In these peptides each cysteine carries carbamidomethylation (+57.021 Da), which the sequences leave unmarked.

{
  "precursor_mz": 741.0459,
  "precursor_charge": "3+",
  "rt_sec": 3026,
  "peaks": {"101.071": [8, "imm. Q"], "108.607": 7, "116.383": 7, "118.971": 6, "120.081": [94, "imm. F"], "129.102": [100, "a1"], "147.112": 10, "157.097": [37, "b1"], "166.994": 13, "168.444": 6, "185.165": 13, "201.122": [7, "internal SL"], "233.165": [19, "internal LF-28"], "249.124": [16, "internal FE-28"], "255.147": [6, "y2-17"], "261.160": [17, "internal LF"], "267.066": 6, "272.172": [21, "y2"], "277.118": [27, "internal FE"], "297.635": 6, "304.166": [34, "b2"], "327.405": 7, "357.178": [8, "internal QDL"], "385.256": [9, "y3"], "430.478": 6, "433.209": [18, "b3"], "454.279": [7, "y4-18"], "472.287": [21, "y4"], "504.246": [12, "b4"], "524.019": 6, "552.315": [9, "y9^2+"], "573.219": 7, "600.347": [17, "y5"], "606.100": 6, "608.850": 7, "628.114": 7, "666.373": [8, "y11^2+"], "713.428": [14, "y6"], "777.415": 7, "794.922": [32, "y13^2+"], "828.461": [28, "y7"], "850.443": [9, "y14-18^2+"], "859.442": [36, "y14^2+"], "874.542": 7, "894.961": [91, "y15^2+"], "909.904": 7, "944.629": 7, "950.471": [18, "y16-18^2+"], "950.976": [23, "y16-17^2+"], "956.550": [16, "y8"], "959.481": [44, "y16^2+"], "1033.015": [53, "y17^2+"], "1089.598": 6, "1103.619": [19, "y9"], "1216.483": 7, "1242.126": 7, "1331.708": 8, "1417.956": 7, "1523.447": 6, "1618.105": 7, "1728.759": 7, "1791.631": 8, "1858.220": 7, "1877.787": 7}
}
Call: [+43.0058]-LFEAEEQDLFKDIQSLPR (0.99)
Chemical formula: C99H153N25O33
Theoretical neutral mass: 2220.1063 Da
Precursor mass error: +4.3 ppm
Backbone bonds with an ion: 14 of 17
From protein: EH domain-containing protein 1 (EHD1, Q9H4M9)
Species: Homo sapiens
Residues the ladder does not order: E6-Q7, D8-L9, P17-R18

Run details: Sample: Homo sapiens. Recorded for this sample: clinical group: histologically normal; time: fetal; material: ovary; extract: basic reversed-phase peptide fractionation; method: basic reversed-phase fractionation, LTQ Orbitrap Velos; fraction: 20. The proteins had been digested by trypsin. Acquired with HCD fragmentation.